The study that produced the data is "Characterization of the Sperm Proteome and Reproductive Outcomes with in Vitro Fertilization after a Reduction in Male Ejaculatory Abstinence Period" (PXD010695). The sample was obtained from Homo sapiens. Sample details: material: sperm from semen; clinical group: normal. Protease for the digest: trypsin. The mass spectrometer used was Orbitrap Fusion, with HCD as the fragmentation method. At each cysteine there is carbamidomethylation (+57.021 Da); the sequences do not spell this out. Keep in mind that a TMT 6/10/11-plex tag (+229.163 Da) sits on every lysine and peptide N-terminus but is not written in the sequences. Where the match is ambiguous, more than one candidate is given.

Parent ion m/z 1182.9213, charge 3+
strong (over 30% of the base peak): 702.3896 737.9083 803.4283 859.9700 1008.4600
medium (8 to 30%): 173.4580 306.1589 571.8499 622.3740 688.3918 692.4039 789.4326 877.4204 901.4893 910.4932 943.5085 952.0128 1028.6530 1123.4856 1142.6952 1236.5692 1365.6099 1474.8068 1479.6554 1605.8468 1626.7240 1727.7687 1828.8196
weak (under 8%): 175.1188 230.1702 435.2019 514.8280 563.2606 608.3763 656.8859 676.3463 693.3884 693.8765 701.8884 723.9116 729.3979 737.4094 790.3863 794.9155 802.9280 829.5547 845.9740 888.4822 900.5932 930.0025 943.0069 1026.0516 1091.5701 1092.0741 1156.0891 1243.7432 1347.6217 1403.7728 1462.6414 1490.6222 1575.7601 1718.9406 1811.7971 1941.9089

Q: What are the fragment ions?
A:
- 175.1188: y_1
- 230.1702: cleaved tag
- 306.1589: y_2
- 435.2019: y_3
- 514.8280: b_5++
- 563.2606: y_4
- 571.8499: b_6++
- 622.3740: b_7++
- 676.3463: y_5
- 693.3884: b_8-H2O++
- 693.8765: b_8-NH3++
- 702.3896: b_8++
- 729.3979: b_9-NH3++
- 737.9083: b_9++
- 790.3863: y_6
- 794.9155: b_10-NH3++
- 803.4283: b_10++
- 829.5547: b_3
- 859.9700: b_11++
- 877.4204: y_7
- 900.5932: b_4
- 901.4893: b_12-H2O++
- 910.4932: b_12++
- 952.0128: b_13-H2O++
- 1008.4600: y_8
- 1028.6530: b_5
- 1091.5701: b_15++
- 1092.0741: b_15++ 13C
- 1123.4856: y_9
- 1142.6952: b_6
- 1156.0891: b_16++
- 1236.5692: y_10
- 1243.7432: b_7
- 1365.6099: y_11
- 1403.7728: b_8
- 1462.6414: y_12-NH3
- 1474.8068: b_9
- 1479.6554: y_12
- 1605.8468: b_10
- 1626.7240: y_13
- 1718.9406: b_11
- 1727.7687: y_14
- 1811.7971: y_15-NH3
- 1828.8196: y_15
- 1941.9089: y_16

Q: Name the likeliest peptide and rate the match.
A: LKEAQNTCAMLTTFNEIDMSNIQEMR
ID confidence: confident, 99%

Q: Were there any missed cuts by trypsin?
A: 1 missed: after K2.

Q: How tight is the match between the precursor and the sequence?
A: The calculated m/z is 1182.9204, so the error is +0.8 ppm.

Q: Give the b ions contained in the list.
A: b3, b4, b5, b6, b7, b8, b9, b10, b11, b12, b15 and b16.